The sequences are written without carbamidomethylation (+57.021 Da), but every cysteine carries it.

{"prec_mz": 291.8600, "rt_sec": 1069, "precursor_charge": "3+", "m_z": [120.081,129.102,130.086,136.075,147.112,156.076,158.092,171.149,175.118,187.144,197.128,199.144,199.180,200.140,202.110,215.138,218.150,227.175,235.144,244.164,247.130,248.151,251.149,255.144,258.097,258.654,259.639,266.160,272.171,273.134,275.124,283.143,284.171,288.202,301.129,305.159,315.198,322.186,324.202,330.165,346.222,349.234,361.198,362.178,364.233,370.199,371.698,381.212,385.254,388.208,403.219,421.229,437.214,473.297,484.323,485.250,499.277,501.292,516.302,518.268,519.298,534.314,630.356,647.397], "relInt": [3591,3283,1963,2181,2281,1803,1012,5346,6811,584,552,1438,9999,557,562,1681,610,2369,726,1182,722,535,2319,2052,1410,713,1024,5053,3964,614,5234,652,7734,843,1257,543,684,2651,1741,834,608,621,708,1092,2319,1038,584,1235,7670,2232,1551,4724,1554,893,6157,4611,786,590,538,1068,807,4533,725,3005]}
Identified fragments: {"147.112": "y1 +K", "284.171": "y2 +H", "421.229": "y3 +H", "534.314": "y4 +L", "647.397": "y5 +L", "324.202": "y5^2", "227.175": "b2 +LI", "364.233": "b6^2", "129.102": "y1-H2O", "130.086": "y1-NH3", "266.160": "y2-H2O", "403.219": "y3-H2O", "516.302": "y4-H2O", "199.180": "a2", "388.208": "int(LHH)", "501.292": "int(LLHH)"}
Proposed sequence: LILLHHK
Reliability: very high, 99%
Error: -1.6 ppm
Backbone bonds with an ion: 5 of 6
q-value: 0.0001
Protein match: AT-rich interactive domain-containing protein 1A (ARID1A, O14497)
Location: 2014-2020
Organism: Homo sapiens
Measured neutral mass: 872.558 Da
Residues whose order the peaks leave open: none

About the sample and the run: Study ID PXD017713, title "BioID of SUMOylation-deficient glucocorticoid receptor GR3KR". This sample is of Homo sapiens origin. Sample conditions: strain: Flp-In 293 T-REx; material: cells; genotype: BirA*-GR3KR SUMOylation-deficient glucocorticoid receptor (K277,293,703R), tetracycline-inducible; treatment: dexamethasone; time: 6 h; extract: Strep-Tactin biotin pull-down. The sample was digested using trypsin. The spectra come from LTQ Orbitrap Elite, and fragmentation was by HCD.